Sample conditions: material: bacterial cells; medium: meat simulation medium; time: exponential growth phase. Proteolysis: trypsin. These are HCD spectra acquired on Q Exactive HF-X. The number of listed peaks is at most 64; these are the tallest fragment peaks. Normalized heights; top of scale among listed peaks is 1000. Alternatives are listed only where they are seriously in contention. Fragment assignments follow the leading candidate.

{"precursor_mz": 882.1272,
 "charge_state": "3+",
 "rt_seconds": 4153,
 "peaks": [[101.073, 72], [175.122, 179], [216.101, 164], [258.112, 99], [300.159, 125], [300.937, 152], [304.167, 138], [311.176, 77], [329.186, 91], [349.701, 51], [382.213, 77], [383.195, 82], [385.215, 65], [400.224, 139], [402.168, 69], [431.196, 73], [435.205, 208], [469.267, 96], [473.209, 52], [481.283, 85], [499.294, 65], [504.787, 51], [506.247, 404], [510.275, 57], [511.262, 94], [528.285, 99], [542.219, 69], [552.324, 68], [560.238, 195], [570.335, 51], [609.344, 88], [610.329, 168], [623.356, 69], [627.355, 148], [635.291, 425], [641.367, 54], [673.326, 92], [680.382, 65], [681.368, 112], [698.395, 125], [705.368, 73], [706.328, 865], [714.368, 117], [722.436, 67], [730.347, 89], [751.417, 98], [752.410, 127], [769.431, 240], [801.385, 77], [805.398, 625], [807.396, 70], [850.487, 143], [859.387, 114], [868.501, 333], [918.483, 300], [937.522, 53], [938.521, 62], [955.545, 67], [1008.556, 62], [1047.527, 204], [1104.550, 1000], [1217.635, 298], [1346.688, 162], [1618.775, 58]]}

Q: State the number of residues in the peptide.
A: 26 amino acid residues.

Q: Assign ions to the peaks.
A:
  1104.550 y10
  706.328 y6
  805.398 y7
  635.291 y5
  506.247 y4
  868.501 b9
  918.483 y8
  1217.635 y11
  769.431 b8
  435.205 y3
  1047.527 y9
  175.122 y1
  610.329 b6-NH3
  216.101 b2
  1346.688 y12
  627.355 b6
  850.487 b9-H2O
  400.224 b4
  304.167 y2
  752.410 b8-NH3
  300.159 int. EIG
  698.395 b7
  681.368 b7-NH3
  258.112 int. QE
  528.285 b5
  751.417 b8-H2O
  511.262 b5-NH3
  329.186 b3
  609.344 b6-H2O
  383.195 b4-NH3
  801.385 y15-NH3++
  382.213 b4-H2O
  311.176 b3-H2O
  101.073 a1
  402.168 int. GSQE
  680.382 b7-H2O
  938.521 b10-H2O isotope
  1008.556 b11-H2O
  510.275 b5-H2O
  937.522 b10-H2O

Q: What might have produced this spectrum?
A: QSIAQVAAVSAGSQEIGELVAEAMER
Confidence: almost certain, 99%

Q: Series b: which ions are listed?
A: b2, b3, b4, b5, b6, b7, b8 and b9.

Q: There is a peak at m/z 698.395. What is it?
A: The ion b7 gives the peak at m/z 698.395; it corresponds to the first 7 residues (QSIAQVA), charge 1+.